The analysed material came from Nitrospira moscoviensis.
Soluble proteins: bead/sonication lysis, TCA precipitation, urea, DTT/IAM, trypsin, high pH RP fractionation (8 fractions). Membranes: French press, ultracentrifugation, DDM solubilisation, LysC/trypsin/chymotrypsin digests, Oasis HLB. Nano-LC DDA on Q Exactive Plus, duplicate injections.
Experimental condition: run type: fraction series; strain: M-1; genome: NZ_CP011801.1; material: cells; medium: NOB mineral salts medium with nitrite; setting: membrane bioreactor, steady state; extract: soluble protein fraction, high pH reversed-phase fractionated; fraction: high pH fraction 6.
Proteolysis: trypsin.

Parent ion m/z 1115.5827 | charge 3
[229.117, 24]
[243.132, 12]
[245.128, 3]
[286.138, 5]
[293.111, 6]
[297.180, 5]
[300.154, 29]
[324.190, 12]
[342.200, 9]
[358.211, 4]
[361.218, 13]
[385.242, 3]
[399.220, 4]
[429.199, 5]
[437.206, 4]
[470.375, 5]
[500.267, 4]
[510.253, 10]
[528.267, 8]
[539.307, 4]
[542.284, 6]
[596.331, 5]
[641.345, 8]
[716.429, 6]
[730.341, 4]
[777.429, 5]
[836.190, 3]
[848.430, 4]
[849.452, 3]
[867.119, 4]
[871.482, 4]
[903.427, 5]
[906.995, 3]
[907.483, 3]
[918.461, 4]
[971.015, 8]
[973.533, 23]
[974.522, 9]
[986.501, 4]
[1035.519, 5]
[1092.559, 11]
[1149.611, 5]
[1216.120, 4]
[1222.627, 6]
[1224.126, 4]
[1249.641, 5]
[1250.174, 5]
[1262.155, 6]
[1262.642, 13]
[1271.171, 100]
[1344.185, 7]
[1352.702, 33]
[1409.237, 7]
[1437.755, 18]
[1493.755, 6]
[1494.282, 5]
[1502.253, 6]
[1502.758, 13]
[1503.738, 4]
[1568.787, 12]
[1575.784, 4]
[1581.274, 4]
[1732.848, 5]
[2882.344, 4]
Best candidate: EVLEGLYPFLNEQATSPVRLDQELLESVR - firm, 99%
Modified residues: none | Molecular formula: C149H238N38O49 | Mass error: -1.1 ppm | Intensity explained: 73% | Cleavages seen: 15 of 28 | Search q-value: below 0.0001 | Protein match: Phosphoheptose isomerase (gmhA, A0A088ND31) | Protein positions: 5-33 | Protein's organism: Nitrospira moscoviensis | Precursor neutral mass: 3343.726 Da
Matched peaks: 361.218 y3, 716.429 y6, 973.533 y8, 777.429 y13++, 871.482 y15++, 906.995 y16++, 971.015 y17++, 1092.559 y19++, 1222.627 y21++, 1271.171 y22++, 1352.702 y23++, 1409.237 y24++, 1437.755 y25++, 1502.253 y26++, 229.117 b2, 342.200 b3, 528.267 b5, 641.345 b6, 1262.155 y22-H2O++, 1262.642 y22-NH3++, 1344.185 y23-NH3++, 1493.755 y26-NH3++, 324.190 b3-H2O, 510.253 b5-H2O, 500.267 a5, 243.132 internal-LE, 245.128 internal-PF, 286.138 internal-TSP, 300.154 internal-LEG, 358.211 internal-PFL, 399.220 internal-VLEG, 1502.758 y26++ 13C